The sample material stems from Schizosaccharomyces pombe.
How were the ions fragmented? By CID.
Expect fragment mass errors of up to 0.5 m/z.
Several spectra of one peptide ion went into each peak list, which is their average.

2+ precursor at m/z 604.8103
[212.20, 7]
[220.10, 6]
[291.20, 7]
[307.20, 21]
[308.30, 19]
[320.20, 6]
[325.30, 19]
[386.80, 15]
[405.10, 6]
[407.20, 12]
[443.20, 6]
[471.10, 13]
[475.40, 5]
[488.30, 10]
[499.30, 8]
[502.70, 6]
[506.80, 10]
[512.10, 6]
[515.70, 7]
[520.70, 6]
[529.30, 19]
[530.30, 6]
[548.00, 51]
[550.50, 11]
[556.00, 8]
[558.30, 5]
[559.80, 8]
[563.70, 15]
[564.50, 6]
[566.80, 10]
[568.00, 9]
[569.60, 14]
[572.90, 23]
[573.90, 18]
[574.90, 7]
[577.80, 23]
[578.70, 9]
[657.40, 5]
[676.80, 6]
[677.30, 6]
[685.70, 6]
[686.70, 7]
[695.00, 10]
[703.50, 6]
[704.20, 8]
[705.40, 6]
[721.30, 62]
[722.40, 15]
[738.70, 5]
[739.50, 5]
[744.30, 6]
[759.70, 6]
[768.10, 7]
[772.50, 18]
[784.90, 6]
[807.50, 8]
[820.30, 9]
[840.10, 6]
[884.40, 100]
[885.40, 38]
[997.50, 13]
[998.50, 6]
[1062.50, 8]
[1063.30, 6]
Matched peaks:
884.40 y6
721.30 y5
548.00 y8²⁺
885.40 y6 isotope
307.20 b3-H2O
325.30 b3
722.40 y5 isotope
997.50 y7
407.20 y3
488.30 b4
1062.50 b8
499.30 y7²⁺
212.20 b2
1063.30 b8 isotope
998.50 y7 isotope
Rank 1: NPLYQWM(ox)IK
Confidence in the match: very high
Modifications: oxidation on M7 | Calculated monoisotopic mass: 1207.6060 Da | Backbone bonds with an ion: 6 of 8 | From protein: Probable glutamate--tRNA ligase, cytoplasmic (gus1, O13775) | Protein positions: 412-420 | Order taken from the database: Q5-W6, M7-I8